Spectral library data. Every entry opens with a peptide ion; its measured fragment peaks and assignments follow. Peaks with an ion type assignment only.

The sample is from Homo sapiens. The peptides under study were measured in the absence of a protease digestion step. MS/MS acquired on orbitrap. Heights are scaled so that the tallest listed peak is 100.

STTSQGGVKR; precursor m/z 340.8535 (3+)
74.061=26 <T immonium>
101.072=20 <Q immonium>
161.092=82 <a2>
171.077=14 <b2-18>
175.121=17 <y1>
189.087=35 <b2>
216.099=10 <int SQ>
258.667=7 <y5(2+)>
314.182=43 <y6-17(2+)>
322.695=11 <y6(2+)>
366.218=39 <y7(2+)>
459.305=18 <y4>
516.328=100 <y5>
627.348=22 <y6-17>
644.384=66 <y6>
731.405=73 <y7>
832.462=67 <y8>
Reliability: 99%